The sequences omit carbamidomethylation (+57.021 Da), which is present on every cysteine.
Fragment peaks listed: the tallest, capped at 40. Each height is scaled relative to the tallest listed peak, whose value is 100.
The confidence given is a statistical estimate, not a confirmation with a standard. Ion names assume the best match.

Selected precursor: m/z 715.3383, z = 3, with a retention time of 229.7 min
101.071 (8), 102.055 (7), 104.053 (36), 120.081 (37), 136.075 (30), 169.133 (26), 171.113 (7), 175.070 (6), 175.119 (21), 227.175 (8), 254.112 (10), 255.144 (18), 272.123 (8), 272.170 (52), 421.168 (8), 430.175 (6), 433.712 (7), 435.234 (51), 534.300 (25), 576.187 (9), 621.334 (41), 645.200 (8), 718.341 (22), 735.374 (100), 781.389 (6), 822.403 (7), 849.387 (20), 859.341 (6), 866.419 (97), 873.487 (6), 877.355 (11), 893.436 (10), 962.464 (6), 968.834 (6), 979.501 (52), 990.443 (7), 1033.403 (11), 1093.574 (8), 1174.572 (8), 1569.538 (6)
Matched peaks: 104.05 imm(M), 136.08 imm(Y), 175.07 b2, 175.12 y1, 227.18 int(LL), 254.11 b3-H2O, 255.14 y2-NH3, 272.12 b3, 272.17 y2, 433.71 y7 2+, 435.23 y3, 534.30 y4, 621.33 y5, 718.34 y6-NH3, 735.37 y6, 849.39 y7-NH3, 866.42 y7, 962.46 y8-NH3, 979.50 y8, 1033.40 b11-H2O
Matches: {"SSPVCGSGMTSLLMNSVYPR isolated at M+1": "fairly high"}
Molecular formula: C89H147N25O30S3
Calculated mass: 2141.9908 Da
Intensity explained: 76%
Cleavages seen: 10 of 19
Species: Homo sapiens
Measured neutral mass: 2142.993 Da (M+1 peak)
Order not fixed by the main ion series: V4-L12

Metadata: The analysed material came from Homo sapiens. Experimental condition: fraction: 06. Enzyme used for proteolysis: trypsin. Fragmentation was done with HCD.